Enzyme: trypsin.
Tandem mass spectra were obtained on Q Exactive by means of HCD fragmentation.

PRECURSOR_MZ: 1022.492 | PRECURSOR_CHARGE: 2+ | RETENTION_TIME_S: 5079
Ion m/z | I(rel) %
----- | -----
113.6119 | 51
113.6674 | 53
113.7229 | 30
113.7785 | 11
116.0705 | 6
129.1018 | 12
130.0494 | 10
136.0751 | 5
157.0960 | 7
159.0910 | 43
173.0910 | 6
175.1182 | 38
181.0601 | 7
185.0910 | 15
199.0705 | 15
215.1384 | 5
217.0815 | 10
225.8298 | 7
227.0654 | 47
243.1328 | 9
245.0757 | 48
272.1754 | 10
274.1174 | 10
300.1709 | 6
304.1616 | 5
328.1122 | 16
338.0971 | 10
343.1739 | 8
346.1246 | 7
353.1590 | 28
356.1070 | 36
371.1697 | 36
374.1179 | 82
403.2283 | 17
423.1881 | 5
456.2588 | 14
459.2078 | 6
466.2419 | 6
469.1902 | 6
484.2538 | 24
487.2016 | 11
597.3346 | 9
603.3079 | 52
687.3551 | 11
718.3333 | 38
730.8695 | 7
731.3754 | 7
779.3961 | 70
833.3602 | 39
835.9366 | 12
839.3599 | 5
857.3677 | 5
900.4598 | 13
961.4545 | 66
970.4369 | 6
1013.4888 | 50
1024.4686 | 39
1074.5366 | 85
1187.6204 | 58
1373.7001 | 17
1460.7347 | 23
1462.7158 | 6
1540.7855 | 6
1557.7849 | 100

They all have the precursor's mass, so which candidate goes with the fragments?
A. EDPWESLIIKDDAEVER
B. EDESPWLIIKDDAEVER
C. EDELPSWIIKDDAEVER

The answer is C.

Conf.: 99%
Explained peaks: 1557.7849: y13, 1074.5366: y9, 374.1179: b3, 779.3961: y13^2, 961.4545: y8, 1187.6204: y10, 603.3079: y5, 1013.4888: precursor-H2O^2, 245.0757: b2, 227.0654: b2-H2O, 159.0910: Imm-W, 833.3602: y7, 718.3333: y6, 175.1182: y1, 371.1697: int. PSW, 356.1070: b3-H2O, 353.1590: int. PSW-H2O, 484.2538: int. LPSW, 1460.7347: y12, 1373.7001: y11, 403.2283: y3, 185.0910: int. PS, 900.4598: y15^2, 835.9366: y14^2, 487.2016: b4, 687.3551: y11^2, 274.1174: int. SW, 217.0815: a2, 272.1754: int. WI-CO, 243.1328: int. EL, 597.3346: int. PSWII, 346.1246: a3, 157.0960: int. PS-CO, 731.3754: y12^2+i, 730.8695: y12^2, 459.2078: a4, 300.1709: int. WI, 469.1902: b4-H2O, 857.3677: b7, 839.3599: b7-H2O, 304.1616: y2, 215.1384: int. EL-CO